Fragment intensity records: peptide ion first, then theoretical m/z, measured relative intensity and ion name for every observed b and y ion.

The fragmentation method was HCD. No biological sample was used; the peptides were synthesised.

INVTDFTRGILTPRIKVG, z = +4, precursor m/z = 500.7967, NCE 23
<pre>
    175.108 1 = y2+
    228.134 25 = b2+
    327.203 4 = b3+
    486.637 6 = y13+++
    524.979 17 = y14+++
    558.661 52 = y15+++
    591.684 100 = y16+++
    629.699 77 = y17+++
    669.441 1 = y6+
    729.451 2 = y13++
    786.965 4 = y14++
    837.489 17 = y15++
</pre>

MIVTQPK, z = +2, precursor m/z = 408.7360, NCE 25
<pre>
    244.166 17 = y2+
    245.132 24 = b2+
    343.216 2 = y6++
    344.200 2 = b3+
    372.224 2 = y3+
    473.272 15 = y4+
    572.340 100 = y5+
    685.424 23 = y6+
</pre>

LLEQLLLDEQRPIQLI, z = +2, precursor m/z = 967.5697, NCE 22
<pre>
    132.102 5 = y1+
    227.175 20 = b2+
    245.186 11 = y2+
    356.218 22 = b3+
    373.245 32 = y3+
    484.277 53 = b4+
    486.329 3 = y4+
    583.381 83 = y5+
    597.361 89 = b5+
    676.383 12 = b11++
    710.445 87 = b6+
    724.909 5 = b12++
    725.935 1 = y12++
    739.482 50 = y6+
    781.451 15 = b13++
    789.964 17 = y13++
    823.529 43 = b7+
    845.480 92 = b14++
    854.486 10 = y14++
    902.022 64 = b15++
    911.028 2 = y15++
    938.556 17 = b8+
    996.584 36 = y8+
    1067.598 10 = b9+
    1111.611 100 = y9+
    1195.657 11 = b10+
    1224.695 94 = y10+
    1337.779 62 = y11+
    1351.758 65 = b11+
    1448.811 2 = b12+
    1450.863 17 = y12+
    1561.895 23 = b13+
    1578.921 5 = y13+
    1689.953 4 = b14+
    1707.964 3 = y14+
</pre>

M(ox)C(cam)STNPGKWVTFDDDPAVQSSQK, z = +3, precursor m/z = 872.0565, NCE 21
<pre>
    308.073 17 = b2+
    422.730 33 = y8++
    449.235 17 = y4+
    539.726 33 = b9++
    577.294 33 = y5+
    589.260 33 = b10++
    610.196 33 = b5+
    639.784 33 = b11++
    719.328 33 = y13++
    770.832 17 = b13++
    828.345 33 = b14++
    844.452 100 = y8+
    885.859 83 = b15++
    959.479 33 = y9+
    1002.987 50 = y18++
    1019.438 33 = b18++
    1074.506 33 = y10+
    1083.467 17 = b19++
    1154.048 33 = y21++
    1177.513 17 = b10+
    1189.533 33 = y11+
    1336.602 33 = y12+
    1437.649 50 = y13+
</pre>

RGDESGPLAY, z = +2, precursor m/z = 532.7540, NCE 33
<pre>
    182.081 63 = y1+
    253.118 28 = y2+
    301.630 2 = b6++
    329.157 5 = b3+
    350.156 39 = b7++
    406.698 3 = b8++
    442.217 1 = b9++
    458.199 3 = b4+
    463.255 1 = y4+
    545.231 3 = b5+
    602.253 100 = b6+
    699.306 3 = b7+
    812.390 65 = b8+
    883.427 34 = b9+
</pre>

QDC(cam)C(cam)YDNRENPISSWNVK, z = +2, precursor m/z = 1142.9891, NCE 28
<pre>
    147.113 4 = y1+
    246.181 7 = y2+
    360.224 30 = y3+
    546.303 17 = y4+
    633.336 26 = y5+
    720.367 38 = y6+
    722.371 6 = y12++
    842.244 20 = b6+
    930.504 20 = y8+
    1021.446 100 = y16++
    1044.547 7 = y9+
    1069.936 37 = b17++
    1078.960 9 = y17++
    1241.431 8 = b9+
    1355.474 22 = b10+
    1443.734 25 = y12+
    1565.611 10 = b12+
</pre>

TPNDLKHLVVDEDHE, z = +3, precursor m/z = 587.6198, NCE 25
<pre>
    148.060 41 = y1+
    199.108 24 = b2+
    285.119 17 = y2+
    400.146 15 = y3+
    403.711 17 = b7++
    428.178 9 = b4+
    460.253 91 = b8++
    478.222 4 = y8++
    509.788 96 = b9++
    541.262 7 = b5+
    546.751 28 = y9++
    559.322 30 = b10++
    610.799 11 = y10++
    616.835 17 = b11++
    644.216 22 = y5+
    667.341 13 = y11++
    669.357 9 = b6+
    681.357 4 = b12++
    724.854 22 = y12++
    738.870 78 = b13++
    743.284 100 = y6+
    781.876 65 = y13++
    806.416 7 = b7+
    807.400 13 = b14++
    830.402 24 = y14++
    842.353 59 = y7+
    919.500 4 = b8+
    955.437 17 = y8+
    1092.496 4 = y9+
</pre>

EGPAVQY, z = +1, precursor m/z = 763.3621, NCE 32
<pre>
    182.081 7 = y1+
    284.124 28 = b3+
    310.140 49 = y2+
    355.161 100 = b4+
    409.208 61 = y3+
    454.230 66 = b5+
    577.298 33 = y5+
    582.288 20 = b6+
</pre>

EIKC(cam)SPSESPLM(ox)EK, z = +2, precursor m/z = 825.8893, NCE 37
<pre>
    147.113 27 = y1+
    243.134 10 = b2+
    276.155 26 = y2+
    371.229 6 = b3+
    423.191 55 = y3+
    517.247 19 = y9++
    531.260 34 = b4+
    536.275 11 = y4+
    558.255 2 = b10++
    618.292 18 = b5+
    633.328 100 = y5+
    704.826 12 = y12++
    720.360 41 = y6+
    849.402 10 = y7+
    931.419 4 = b8+
    936.434 11 = y8+
    1018.451 5 = b9+
    1033.487 71 = y9+
    1120.519 36 = y10+
    1280.550 22 = y11+
    1408.645 5 = y12+
</pre>

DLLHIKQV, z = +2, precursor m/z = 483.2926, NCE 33
<pre>
    118.086 14 = y1+
    229.118 100 = b2+
    240.134 5 = b4++
    246.145 23 = y2+
    312.695 28 = y5++
    342.202 5 = b3+
    360.724 11 = b6++
    369.237 38 = y6++
    374.240 42 = y3+
    424.753 15 = b7++
    425.779 5 = y7++
    479.261 80 = b4+
    487.324 20 = y4+
    592.345 45 = b5+
    624.383 48 = y5+
    720.440 31 = b6+
    737.467 20 = y6+
    848.499 6 = b7+
</pre>

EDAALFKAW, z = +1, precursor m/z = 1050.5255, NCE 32
<pre>
    205.097 4 = y1+
    245.077 6 = b2+
    276.134 5 = y2+
    316.114 55 = b3+
    387.151 100 = b4+
    404.229 70 = y3+
    500.235 69 = b5+
    551.298 38 = y4+
    647.304 20 = b6+
    664.382 6 = y5+
    775.398 8 = b7+
    806.456 6 = y7+
    846.436 68 = b8+
</pre>

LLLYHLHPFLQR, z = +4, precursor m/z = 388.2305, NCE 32
<pre>
    175.119 18 = y1+
    227.175 14 = b2+
    303.178 13 = y2+
    304.180 1 = y7+++
    330.695 32 = y5++
    349.866 5 = y8+++
    399.224 11 = y6++
    404.221 3 = y9+++
    416.262 43 = y3+
    441.916 1 = y10+++
    455.767 3 = y7++
    524.296 23 = y8++
    563.330 49 = y4+
    605.828 15 = y9++
    640.382 6 = b5+
    660.383 100 = y5+
    662.370 9 = y10++
    797.442 52 = y6+
    910.526 28 = y7+
    1047.585 2 = y8+
</pre>